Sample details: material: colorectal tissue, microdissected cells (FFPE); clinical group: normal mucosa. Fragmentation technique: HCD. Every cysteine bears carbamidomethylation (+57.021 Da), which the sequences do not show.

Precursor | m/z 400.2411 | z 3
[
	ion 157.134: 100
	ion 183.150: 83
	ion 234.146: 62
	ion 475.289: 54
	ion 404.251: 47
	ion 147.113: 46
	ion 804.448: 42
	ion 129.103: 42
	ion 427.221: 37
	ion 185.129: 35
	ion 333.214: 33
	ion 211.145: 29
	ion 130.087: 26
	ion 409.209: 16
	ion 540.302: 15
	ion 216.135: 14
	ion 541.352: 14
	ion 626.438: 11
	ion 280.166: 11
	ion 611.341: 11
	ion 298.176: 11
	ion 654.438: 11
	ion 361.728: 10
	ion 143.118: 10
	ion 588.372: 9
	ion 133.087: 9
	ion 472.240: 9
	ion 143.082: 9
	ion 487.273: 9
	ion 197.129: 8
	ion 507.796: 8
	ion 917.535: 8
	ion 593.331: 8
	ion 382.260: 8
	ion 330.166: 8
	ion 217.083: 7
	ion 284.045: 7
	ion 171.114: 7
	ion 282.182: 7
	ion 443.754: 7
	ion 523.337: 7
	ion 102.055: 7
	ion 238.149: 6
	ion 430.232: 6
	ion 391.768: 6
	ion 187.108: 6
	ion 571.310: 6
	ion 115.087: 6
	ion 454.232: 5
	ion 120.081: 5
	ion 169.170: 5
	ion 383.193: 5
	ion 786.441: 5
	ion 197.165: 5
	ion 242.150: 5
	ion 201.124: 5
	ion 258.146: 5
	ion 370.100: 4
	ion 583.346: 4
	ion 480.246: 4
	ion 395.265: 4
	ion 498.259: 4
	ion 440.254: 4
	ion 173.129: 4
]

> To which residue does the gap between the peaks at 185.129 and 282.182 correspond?
The peaks are 97.053 apart, matching proline (P) with residue mass 97.053.

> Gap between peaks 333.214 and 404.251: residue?
Measured gap 71.037 versus residue mass 71.037: a match to alanine (A).

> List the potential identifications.
1. ALPISEIAAVSK | firm

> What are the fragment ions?
147.113 -> y1, 234.146 -> y2, 333.214 -> y3, 404.251 -> y4, 475.289 -> y5, 238.149 -> y5^2, 588.372 -> y6, 804.448 -> y8, 917.535 -> y9, 507.796 -> y10^2, 185.129 -> b2, 282.182 -> b3, 395.265 -> b4, 611.341 -> b6, 129.103 -> y1-H2O, 130.087 -> y1-NH3, 216.135 -> y2-H2O, 786.441 -> y8-H2O, 593.331 -> b6-H2O, 157.134 -> a2, 583.346 -> a6, 115.087 -> int AA-CO, 143.082 -> int AA, 143.118 -> int AV-CO, 171.114 -> int AV, 173.129 -> int IS-CO, 183.150 -> int LP-CO, 187.108 -> int VS, 201.124 -> int IS, 211.145 -> int LP, 217.083 -> int SE, 242.150 -> int AAV, 258.146 -> int AVS, 280.166 -> int PIS-H2O, 298.176 -> int PIS, 330.166 -> int ISE, 427.221 -> int PISE, 540.302 -> int PISEI, 102.055 -> immonium E

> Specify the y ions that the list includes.
y1, y2, y3, y4, y5, y6, y8, y9 and y10.

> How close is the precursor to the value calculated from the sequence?
Referenced to the computed m/z of 400.2396, the error is +3.8 ppm.

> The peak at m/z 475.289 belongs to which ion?
Assignment for m/z 475.289: y5, i.e. the last 5 residues (AAVSK), charge 1+.

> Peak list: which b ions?
b2, b3, b4 and b6.